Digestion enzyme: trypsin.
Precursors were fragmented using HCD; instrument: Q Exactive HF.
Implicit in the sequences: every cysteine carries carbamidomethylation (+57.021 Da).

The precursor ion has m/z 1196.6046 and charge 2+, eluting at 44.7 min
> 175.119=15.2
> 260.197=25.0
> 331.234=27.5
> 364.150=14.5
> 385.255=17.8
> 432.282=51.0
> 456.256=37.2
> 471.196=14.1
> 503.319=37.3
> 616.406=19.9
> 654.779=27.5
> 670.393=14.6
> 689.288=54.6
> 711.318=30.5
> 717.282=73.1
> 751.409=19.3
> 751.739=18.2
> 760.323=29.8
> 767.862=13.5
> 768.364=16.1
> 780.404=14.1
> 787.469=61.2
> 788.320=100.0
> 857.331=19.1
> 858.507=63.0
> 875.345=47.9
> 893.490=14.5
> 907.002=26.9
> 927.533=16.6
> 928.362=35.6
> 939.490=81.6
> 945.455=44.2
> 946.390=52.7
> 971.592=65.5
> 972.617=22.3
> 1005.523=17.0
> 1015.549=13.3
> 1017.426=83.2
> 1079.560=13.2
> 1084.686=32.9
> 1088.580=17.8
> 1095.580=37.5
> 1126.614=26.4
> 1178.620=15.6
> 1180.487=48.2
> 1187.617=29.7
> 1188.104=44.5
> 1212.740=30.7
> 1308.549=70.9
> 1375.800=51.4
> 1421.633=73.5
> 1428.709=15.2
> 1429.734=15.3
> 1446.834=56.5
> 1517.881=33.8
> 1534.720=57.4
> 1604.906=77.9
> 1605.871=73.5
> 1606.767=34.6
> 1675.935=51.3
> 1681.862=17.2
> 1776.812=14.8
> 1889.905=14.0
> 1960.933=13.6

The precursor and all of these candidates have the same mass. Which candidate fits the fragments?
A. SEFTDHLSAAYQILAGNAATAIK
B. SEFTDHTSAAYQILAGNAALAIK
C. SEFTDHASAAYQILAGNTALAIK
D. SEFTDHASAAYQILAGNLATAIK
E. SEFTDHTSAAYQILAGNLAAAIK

Option D. Matched ions (b and y): 12 for A, 7 for B, 29 for C, 33 for D and 7 for E.

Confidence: confident, 99%
Peak identities:
m/z 260.197: y2
m/z 331.234: y3
m/z 432.282: y4
m/z 503.319: y5
m/z 616.406: y6
m/z 787.469: y8
m/z 858.507: y9
m/z 971.592: y10
m/z 1212.740: y12
m/z 1375.800: y13
m/z 1446.834: y14
m/z 1517.881: y15
m/z 1604.906: y16
m/z 1675.935: y17
m/z 907.002: y18(2+)
m/z 1088.580: y21(2+)
m/z 364.150: b3
m/z 717.282: b6
m/z 788.320: b7
m/z 875.345: b8
m/z 946.390: b9
m/z 1017.426: b10
m/z 1180.487: b11
m/z 1308.549: b12
m/z 654.779: b12(2+)
m/z 1421.633: b13
m/z 711.318: b13(2+)
m/z 1534.720: b14
m/z 767.862: b14(2+)
m/z 1776.812: b17
m/z 1889.905: b18
m/z 945.455: b18(2+)
m/z 1960.933: b19
m/z 1079.560: y21-18(2+)
m/z 689.288: a6
m/z 760.323: a7
m/z 1187.617: precursor-18(2+)
m/z 1188.104: precursor-17(2+)
m/z 768.364: b14(2+) isotope